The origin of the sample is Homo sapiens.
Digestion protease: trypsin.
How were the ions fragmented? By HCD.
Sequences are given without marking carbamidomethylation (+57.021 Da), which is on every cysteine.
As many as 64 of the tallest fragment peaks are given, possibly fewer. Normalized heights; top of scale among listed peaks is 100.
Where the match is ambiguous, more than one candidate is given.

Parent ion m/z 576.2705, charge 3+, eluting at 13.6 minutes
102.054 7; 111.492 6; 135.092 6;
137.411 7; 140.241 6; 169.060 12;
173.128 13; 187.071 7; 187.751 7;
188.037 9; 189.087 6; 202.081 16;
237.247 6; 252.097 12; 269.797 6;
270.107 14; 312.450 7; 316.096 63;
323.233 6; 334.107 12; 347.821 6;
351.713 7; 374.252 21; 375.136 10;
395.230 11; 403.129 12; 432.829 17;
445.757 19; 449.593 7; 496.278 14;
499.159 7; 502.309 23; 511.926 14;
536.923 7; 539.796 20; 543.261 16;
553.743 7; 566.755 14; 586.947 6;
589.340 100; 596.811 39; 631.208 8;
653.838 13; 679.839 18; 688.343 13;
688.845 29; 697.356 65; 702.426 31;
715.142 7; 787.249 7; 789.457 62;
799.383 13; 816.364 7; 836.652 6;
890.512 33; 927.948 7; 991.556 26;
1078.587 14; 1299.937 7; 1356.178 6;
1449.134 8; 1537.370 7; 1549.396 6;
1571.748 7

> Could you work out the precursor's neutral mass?
Result 1725.790 Da; calc: (m/z − 1.00728) × 3.

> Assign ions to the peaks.
102.054 → a1
169.060 → b2-H2O
187.071 → b2
189.087 → int(ST)
202.081 → int(SN)
270.107 → b3-CH4SO
316.096 → b3-H2O
334.107 → b3
351.713 → y6 2+
374.252 → y3
395.230 → y7 2+
403.129 → b4-H2O
445.757 → y8 2+
496.278 → y9 2+
502.309 → y4
539.796 → y10 2+
589.340 → y5
596.811 → y11 2+
631.208 → b6-H2O
653.838 → y12 2+
688.343 → y13-H2O 2+
688.845 → y13-NH3 2+
697.356 → y13 2+
702.426 → y6
789.457 → y7
799.383 → y15 2+
890.512 → y8
991.556 → y9
1078.587 → y10

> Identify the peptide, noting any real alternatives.
EGM[Oxidation]SNNSTTSISQARK
Conf.: 0.99

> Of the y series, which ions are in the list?
y3, y4, y5, y6, y7, y8, y9, y10, y11, y12, y13 and y15.

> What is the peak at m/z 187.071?
Peak m/z 187.071 -> b2: the first 2 residues (EG), charge 1+.